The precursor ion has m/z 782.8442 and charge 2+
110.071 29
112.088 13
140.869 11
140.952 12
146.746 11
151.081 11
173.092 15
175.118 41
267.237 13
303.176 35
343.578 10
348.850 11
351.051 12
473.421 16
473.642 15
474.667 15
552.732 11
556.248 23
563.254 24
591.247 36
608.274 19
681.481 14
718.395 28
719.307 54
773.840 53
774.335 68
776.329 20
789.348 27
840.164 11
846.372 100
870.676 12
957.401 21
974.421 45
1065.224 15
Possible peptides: {"(pyro)-QINDHQGPMEEQR": "99%"}
Error: +0.2 ppm; Explained intensity: 64%; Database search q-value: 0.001; Stretches of unproven order: Q1-D4, P8-E11
Fragment ions: 175.118 y1 | 303.176 y2 | 789.348 y6 | 846.372 y7 | 556.248 y9++ | 591.247 b5 | 719.307 b6 | 776.329 b7 | 957.401 y8-NH3 | 563.254 a5 | 773.840 precursor-H2O++ | 110.071 imm H | 112.088 imm R-NH3 | 774.335 precursor-H2O++ isotope

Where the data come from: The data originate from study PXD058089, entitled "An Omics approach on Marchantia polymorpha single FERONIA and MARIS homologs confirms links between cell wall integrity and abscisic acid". The sample material stems from Marchantia polymorpha. The sample: run type: fraction series; material: thallus with rhizoids; pooled conditions: Tak-1, Tak-2, Mpfer-1, Mpmri-1; extract: strong cation exchange fractionation; fraction: SCX fraction 7. For digestion, trypsin was used. Run on Q Exactive Plus, fragmented with HCD.